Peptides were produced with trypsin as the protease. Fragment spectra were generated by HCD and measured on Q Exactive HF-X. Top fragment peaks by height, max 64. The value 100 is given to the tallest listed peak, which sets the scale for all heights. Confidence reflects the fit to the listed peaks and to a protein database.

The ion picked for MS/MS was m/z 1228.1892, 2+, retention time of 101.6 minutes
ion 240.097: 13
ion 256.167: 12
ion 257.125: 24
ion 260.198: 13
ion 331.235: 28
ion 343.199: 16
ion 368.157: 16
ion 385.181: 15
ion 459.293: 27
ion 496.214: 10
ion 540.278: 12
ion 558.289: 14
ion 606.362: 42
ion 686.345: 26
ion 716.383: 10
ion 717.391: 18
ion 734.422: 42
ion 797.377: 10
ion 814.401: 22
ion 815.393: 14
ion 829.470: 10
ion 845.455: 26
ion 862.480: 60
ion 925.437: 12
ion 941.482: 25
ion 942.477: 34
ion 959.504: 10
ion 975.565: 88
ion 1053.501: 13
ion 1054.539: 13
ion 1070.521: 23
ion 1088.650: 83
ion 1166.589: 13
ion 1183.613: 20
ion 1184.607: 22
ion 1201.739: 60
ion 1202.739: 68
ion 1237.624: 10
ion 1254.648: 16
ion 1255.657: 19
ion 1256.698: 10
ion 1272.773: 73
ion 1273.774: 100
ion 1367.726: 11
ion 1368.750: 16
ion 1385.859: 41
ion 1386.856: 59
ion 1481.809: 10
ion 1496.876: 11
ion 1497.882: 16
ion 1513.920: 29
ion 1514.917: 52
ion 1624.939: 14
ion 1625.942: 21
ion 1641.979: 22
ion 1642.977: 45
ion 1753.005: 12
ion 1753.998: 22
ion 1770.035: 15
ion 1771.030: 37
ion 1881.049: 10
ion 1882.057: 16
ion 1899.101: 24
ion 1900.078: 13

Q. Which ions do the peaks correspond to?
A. 260.198: y(2) +LK | 331.235: y(3) +A | 459.293: y(4) +Q | 606.362: y(5) +F | 734.422: y(6) +Q | 862.480: y(7) +Q | 975.565: y(8) +L | 1088.650: y(9) +L | 1201.739: y(10) +L | 1272.773: y(11) +A | 1385.859: y(12) +L | 1513.920: y(13) +Q | 1641.979: y(14) +Q | 1770.035: y(15) +Q | 256.167: b(3) +AAL | 343.199: b(4) +S | 558.289: b(6) +SQ | 686.345: b(7) +Q | 814.401: b(8) +Q | 942.477: b(9) +Q | 1070.521: b(10) +Q | 1183.613: b(11) +L | 1254.648: b(12) +A | 1367.726: b(13) +L | 717.391: y(6)-NH3 | 845.455: y(7)-NH3 | 1496.876: y(13)-NH3 | 1624.939: y(14)-NH3 | 1753.005: y(15)-NH3 | 1881.049: y(16)-NH3 | 540.278: b(6)-H2O | 797.377: b(8)-NH3 | 925.437: b(9)-NH3 | 1053.501: b(10)-NH3 | 1166.589: b(11)-NH3 | 1237.624: b(12)-NH3 | 257.125: internal QQ | 385.181: internal QQQ | 1184.607: b(11) M+1 | 1202.739: y(10) M+1 | 1255.657: b(12) M+1 | 1273.774: y(11) M+1 | 1386.856: y(12) M+1 | 1497.882: y(13)-NH3 M+1 | 1514.917: y(13) M+1 | 1625.942: y(14)-NH3 M+1 | 1753.998: y(15)-NH3 M+1 | 1882.057: y(16)-NH3 M+1

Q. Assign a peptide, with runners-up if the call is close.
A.
- AALSSQQQQQLALLLQQFQALK	near certain